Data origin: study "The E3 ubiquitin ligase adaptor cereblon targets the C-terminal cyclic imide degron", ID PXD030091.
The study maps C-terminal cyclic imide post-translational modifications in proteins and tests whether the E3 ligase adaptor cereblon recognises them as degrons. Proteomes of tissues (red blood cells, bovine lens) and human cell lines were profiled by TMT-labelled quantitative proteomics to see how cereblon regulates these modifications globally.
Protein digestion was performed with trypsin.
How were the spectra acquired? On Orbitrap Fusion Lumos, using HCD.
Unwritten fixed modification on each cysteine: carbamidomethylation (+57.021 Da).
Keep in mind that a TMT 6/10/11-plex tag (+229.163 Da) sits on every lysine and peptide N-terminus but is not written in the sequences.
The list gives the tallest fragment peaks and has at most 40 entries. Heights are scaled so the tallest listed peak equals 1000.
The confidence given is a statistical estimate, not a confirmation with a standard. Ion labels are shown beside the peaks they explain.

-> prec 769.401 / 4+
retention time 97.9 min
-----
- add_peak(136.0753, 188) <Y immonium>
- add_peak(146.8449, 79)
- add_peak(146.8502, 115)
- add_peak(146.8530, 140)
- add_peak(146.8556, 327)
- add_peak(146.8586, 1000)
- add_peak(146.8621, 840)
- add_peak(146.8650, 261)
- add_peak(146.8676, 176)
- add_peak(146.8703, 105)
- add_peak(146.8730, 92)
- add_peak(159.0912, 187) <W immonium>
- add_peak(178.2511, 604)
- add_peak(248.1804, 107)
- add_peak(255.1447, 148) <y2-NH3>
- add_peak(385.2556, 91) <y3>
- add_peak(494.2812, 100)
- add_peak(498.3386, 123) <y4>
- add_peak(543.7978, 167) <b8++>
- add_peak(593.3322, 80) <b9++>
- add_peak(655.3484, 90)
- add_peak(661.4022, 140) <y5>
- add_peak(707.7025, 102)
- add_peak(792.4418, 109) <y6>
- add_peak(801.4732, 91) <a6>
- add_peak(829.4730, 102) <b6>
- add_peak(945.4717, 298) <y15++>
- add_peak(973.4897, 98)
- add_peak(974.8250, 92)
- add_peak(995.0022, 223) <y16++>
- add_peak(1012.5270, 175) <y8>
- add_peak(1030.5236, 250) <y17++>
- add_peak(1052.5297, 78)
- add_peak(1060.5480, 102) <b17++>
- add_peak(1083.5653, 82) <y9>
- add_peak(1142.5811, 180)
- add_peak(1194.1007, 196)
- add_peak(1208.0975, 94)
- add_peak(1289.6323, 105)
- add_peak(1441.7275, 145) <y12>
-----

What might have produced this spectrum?
RVEGGTWAVYERPNFAGYMYILPR 99%

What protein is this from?
Gamma-crystallin S (CRYGS, P06504, Bos taurus), residues 41 to 64.